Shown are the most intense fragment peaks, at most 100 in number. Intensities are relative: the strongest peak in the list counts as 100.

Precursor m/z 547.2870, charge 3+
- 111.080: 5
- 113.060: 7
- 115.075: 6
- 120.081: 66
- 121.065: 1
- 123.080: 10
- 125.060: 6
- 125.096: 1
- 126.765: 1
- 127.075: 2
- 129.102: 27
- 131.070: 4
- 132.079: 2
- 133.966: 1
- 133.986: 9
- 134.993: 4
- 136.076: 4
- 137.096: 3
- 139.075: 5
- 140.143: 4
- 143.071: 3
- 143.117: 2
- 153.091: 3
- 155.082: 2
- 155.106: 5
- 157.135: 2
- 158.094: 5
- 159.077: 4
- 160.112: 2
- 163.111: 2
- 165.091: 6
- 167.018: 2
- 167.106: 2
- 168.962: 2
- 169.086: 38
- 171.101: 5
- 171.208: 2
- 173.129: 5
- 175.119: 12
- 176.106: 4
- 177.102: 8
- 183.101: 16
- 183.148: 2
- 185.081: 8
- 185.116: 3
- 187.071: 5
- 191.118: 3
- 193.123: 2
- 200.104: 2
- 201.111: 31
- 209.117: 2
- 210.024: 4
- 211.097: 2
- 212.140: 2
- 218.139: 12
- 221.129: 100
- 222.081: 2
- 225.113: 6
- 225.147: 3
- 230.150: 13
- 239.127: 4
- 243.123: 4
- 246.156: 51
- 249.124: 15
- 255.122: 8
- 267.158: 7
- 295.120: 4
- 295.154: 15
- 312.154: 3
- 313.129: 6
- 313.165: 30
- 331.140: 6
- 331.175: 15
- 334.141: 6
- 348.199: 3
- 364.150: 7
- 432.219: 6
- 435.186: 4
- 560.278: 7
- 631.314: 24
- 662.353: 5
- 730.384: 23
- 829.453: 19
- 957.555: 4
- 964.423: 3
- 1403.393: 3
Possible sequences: {"TFDAFTKVVAQADAR": "99%"}
Chemical formula: C73H114N20O23 | Matched intensity: 48% | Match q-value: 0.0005 | Measured neutral mass: 1638.839 Da
Matched peaks:
mz,ion
175.119,y1 +R
246.156,y2 +A
432.219,y4 +AD
560.278,y5 +Q
631.314,y6 +A
730.384,y7 +V
829.453,y8 +V
957.555,y9 +K
249.124,b2 +TF
364.150,b3 +D
435.186,b4 +A
158.094,y1-17
221.129,a2
159.077,internal-DA-28
187.071,internal-DA
200.104,internal-AQ
212.140,internal-TK-18
230.150,internal-TK
334.141,internal-FDA
120.081,imm F

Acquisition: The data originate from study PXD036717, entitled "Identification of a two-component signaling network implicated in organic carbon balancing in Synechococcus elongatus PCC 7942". The biological material was derived from Synechococcus elongatus PCC 7942 = FACHB-805. Sample details: strain: PCC 7942; material: cells; genotype: sucrose export strain (CscB-SPS); extract: streptavidin-enriched biotinylated proteins; comparison: NblS-APEX2 bait versus parent strain without fusion. The proteins had been digested by trypsin. Data were collected on Q Exactive. The software merged each recognised isotope cluster into one peak at charge 1.